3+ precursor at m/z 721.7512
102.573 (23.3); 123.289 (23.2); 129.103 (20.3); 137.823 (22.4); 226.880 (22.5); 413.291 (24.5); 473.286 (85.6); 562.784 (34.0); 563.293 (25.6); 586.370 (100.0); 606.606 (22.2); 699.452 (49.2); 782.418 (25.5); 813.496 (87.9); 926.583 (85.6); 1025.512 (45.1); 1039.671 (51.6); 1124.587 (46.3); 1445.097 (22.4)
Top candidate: VAANGQQLDQVLINLLLNAR [0.90]
Modifications: none; Elemental formula: C94H163N29O29; Bonds covered: 8 of 19; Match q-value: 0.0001; Observed mass: 2162.232 Da; Order not fixed by the main ion series: V1-L8, D9-Q10, L17-R20
Annotated peaks: y5 at 586.370, y7 at 813.496, y4 at 473.286, y8 at 926.583, y9 at 1039.671, y6 at 699.452, b11 at 1124.587, b10 at 1025.512, b8 at 782.418

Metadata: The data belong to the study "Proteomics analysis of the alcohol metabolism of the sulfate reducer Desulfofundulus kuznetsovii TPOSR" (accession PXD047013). The biological source of the sample is Desulfofundulus sp. TPOSR. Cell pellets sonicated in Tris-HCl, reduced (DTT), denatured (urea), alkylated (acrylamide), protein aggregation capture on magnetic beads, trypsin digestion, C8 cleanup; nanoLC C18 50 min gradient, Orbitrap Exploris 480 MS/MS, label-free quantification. Conditions of this sample: strain: TPOSR (DSM 110707); genome: GCF_011393055.1; material: cells; treatment: lactate (20 mM) as electron donor; time: mid-exponential phase. Enzyme: trypsin. The mass spectrometer used was Orbitrap Exploris 480, with HCD as the fragmentation method.